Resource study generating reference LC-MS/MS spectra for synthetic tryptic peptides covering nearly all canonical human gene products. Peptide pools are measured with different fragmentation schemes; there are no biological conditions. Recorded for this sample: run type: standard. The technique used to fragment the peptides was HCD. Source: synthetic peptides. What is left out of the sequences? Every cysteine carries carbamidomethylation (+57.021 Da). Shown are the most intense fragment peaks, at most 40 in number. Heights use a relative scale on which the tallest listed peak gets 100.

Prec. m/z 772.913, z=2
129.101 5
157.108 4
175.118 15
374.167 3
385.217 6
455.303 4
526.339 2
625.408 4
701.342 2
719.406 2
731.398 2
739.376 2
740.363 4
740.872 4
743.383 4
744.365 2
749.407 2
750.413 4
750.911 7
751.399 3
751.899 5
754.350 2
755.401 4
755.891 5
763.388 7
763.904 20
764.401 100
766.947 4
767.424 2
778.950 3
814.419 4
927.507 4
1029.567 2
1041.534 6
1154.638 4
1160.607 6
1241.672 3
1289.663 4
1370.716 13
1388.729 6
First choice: RVEMANLLNLSER (prob. 99%)
Modified residues: none
Formula: C64H113N21O21S
Calculated mass: 1543.8141 Da
Matched intensity: 71%
Observed mass: 1543.811 Da
Labelled peaks:
y(1)-H2O	157.108
y(1)	175.118
y(3)-NH3	374.167
b(3)	385.217
b(6)	701.342
y(6)	731.398
precursor-H2O 2+	763.904
precursor-NH3 2+	764.401
b(7)	814.419
b(8)	927.507
y(9)	1029.567
b(9)	1041.534
b(10)	1154.638
y(10)	1160.607
b(11)	1241.672
y(11)	1289.663
b(12)	1370.716
y(12)	1388.729